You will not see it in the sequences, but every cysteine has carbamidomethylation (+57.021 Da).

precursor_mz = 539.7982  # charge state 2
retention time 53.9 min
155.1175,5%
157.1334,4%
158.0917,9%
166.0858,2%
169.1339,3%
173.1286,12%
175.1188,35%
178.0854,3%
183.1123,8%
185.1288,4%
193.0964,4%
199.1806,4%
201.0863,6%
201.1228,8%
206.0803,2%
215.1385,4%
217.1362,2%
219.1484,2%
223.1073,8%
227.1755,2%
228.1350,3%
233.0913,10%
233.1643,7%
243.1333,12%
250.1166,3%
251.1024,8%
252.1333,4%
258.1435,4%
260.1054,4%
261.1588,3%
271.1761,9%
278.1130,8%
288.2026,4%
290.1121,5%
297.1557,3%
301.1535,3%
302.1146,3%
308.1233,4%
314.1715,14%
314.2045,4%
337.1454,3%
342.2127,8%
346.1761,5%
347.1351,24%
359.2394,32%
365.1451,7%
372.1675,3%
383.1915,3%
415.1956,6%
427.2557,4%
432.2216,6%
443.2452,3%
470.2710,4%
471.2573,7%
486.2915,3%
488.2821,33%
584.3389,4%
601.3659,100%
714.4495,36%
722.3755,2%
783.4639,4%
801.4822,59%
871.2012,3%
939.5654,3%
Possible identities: {"GGYSIIEALR": "99%"}
Modifications: none | Chemical formula: C48H79N13O15 | Calculated monoisotopic mass: 1077.5819 Da | Precursor error: -0.0 ppm | Bonds covered: 7 of 9 | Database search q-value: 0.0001 | From protein: Phospholipase (MMYC01_206256, A0A175VY89) | Position in protein: 505-514 | Organism: Madurella mycetomatis | Measured neutral mass: 1077.582 Da
Interpreted peaks: {"175.1188": "y1 +R", "288.2026": "y2 +L", "359.2394": "y3 +A", "488.2821": "y4 +E", "601.3659": "y5 +I", "714.4495": "y6 +I", "801.4822": "y7 +S", "278.1130": "b3 +GGY", "365.1451": "b4 +S", "158.0917": "y1-17", "271.1761": "y2-17", "342.2127": "y3-17", "470.2710": "y4-18", "471.2573": "y4-17", "584.3389": "y5-17", "783.4639": "y7-18", "260.1054": "b3-18", "347.1351": "b4-18", "250.1166": "a3", "157.1334": "AL-28 internal", "173.1286": "SI-28 internal", "183.1123": "SI-18 internal", "185.1288": "AL internal", "199.1806": "II-28 internal", "201.0863": "EA internal", "201.1228": "SI internal", "215.1385": "IE-28 internal", "223.1073": "YS-28 internal", "227.1755": "II internal", "233.0913": "YS-18 internal", "243.1333": "IE internal", "251.1024": "YS internal", "290.1121": "GYS-18 internal", "308.1233": "GYS internal", "314.1715": "IEA internal", "314.2045": "SII internal", "427.2557": "IIEA internal"}

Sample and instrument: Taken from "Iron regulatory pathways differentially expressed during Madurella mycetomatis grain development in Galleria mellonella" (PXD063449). The specimen is from Madurella mycetomatis. Sample conditions: strain: MM55; material: mycelia; treatment: iron limitation; time: 7 days; medium: iron-deplete yeast nitrogen base with glucose and glutamine, pH 6.5; extract: SDS lysate, FASP tryptic digest. The digesting enzyme was trypsin. Measured on Q Exactive (HCD).